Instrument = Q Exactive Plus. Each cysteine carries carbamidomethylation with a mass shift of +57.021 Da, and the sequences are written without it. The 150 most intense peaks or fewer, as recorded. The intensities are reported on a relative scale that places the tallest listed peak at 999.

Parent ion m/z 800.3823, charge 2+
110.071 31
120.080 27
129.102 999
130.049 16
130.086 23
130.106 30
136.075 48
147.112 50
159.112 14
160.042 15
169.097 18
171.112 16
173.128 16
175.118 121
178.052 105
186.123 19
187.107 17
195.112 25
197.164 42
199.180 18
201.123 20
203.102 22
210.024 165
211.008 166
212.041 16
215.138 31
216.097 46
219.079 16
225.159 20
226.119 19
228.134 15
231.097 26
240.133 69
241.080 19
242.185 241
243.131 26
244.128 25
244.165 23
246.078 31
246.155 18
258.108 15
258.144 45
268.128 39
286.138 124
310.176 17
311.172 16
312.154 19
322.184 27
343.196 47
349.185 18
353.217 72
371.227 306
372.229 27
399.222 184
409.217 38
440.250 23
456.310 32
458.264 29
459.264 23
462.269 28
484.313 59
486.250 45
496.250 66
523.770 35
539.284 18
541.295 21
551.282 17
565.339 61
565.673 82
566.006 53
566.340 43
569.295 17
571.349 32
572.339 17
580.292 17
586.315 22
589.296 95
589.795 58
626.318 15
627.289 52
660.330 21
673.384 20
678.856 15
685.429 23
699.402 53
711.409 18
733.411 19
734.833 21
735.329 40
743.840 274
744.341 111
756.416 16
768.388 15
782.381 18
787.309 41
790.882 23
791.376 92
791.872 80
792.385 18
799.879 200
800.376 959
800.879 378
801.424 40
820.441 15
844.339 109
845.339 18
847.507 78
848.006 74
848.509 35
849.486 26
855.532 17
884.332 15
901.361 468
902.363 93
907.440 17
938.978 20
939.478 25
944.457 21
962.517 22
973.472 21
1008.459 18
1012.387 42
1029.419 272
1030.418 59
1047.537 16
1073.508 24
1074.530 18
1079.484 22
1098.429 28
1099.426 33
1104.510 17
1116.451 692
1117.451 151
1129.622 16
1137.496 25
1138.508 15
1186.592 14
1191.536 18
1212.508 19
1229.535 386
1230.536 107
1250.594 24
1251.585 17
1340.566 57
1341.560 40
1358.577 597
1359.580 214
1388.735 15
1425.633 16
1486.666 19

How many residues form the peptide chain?
Number of residues: 14.

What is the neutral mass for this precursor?
The calculation (m/z − 1.00728) × 2 returns 1598.750 Da.

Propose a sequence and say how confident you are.
IKELSQGGCMSSFR - 99%

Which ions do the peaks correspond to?
Imm-F 120.080, internal LS-CO 173.128, y1 175.118, internal LS 201.123, internal EL-CO 215.138, internal SQ 216.097, internal MS 219.079, b2-NH3 225.159, internal KE-H2O 240.133, b2 242.185, internal EL 243.131, internal KE 258.144, y2 322.184, b3-H2O 353.217, b3 371.227, b3 M+1 372.229, y3 409.217, a4 456.310, internal KELS 458.264, b4 484.313, y4 496.250, y5 627.289, b6 699.402, y13-H2O 2+ 734.833, y13-NH3 2+ 735.329, y13 2+ 743.840, y13 2+ M+1 744.341, b7 756.416, p-H2O 2+ 791.376, p-H2O 2+ M+1 791.872, p-H2O 2+ M+2 792.385, p 2+ 800.376, p 2+ M+1 800.879, y7 844.339, y7 M+1 845.339, y8-NH3 884.332, y8 901.361, y8 M+1 902.363, b9 973.472, y9-NH3 1012.387, y9 1029.419, y9 M+1 1030.418, y10-NH3 1099.426, b10 1104.510, y10 1116.451, y10 M+1 1117.451, b11 1191.536, y11-NH3 1212.508, y11 1229.535, y11 M+1 1230.536, y12-H2O 1340.566, y12-H2O M+1 1341.560, y12 1358.577, y12 M+1 1359.580, b13 1425.633, y13 1486.666

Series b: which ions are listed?
b2, b3, b4, b6, b7, b9, b10, b11 and b13.